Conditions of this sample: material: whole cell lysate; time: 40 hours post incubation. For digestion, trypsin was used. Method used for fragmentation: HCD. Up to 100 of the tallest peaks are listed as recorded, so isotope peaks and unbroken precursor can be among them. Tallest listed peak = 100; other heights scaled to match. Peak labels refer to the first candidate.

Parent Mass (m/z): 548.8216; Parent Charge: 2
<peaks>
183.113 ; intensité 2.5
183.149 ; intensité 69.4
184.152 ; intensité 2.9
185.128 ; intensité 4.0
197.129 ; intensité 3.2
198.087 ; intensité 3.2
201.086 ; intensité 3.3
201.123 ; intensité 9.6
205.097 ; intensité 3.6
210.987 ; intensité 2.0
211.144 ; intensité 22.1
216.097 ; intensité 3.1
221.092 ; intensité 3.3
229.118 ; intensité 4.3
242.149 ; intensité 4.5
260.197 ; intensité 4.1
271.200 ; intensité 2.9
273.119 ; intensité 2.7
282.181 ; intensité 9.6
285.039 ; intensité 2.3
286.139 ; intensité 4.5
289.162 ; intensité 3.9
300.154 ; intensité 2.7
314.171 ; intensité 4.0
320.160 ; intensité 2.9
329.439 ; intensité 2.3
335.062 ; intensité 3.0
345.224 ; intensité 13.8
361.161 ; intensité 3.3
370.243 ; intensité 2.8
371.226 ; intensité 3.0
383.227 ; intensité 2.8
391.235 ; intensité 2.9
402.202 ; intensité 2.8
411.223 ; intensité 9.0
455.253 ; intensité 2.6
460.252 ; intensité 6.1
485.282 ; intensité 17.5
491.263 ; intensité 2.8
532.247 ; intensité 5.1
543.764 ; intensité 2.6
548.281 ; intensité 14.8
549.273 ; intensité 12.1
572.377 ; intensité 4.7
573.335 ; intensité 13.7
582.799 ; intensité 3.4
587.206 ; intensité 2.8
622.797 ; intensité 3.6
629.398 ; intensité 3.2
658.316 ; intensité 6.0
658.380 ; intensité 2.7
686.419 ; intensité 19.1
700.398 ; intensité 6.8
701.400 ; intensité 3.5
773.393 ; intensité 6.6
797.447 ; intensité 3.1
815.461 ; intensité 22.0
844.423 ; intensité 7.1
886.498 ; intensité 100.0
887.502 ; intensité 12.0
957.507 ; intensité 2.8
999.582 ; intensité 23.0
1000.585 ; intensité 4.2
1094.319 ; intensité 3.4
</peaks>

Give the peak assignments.
345.224 y3 +AVR, 460.252 y4 +D, 573.335 y5 +L, 686.419 y6 +I, 815.461 y7 +E, 886.498 y8 +A, 999.582 y9 +I, 211.144 b2 +PI, 282.181 b3 +A, 411.223 b4 +E, 797.447 y7-H2O, 183.149 a2, 383.227 a4, 185.128 int(IA), 201.086 int(AE), 201.123 int(LD-CO), 229.118 int(LD), 286.139 int(DAV), 300.154 int(LDA), 314.171 int(IAE), 184.152 a2 isotope, 887.502 y8 isotope, 1000.585 y9 isotope

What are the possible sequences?
PIAEILDAVR (confidence 99%)

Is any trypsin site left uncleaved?
No.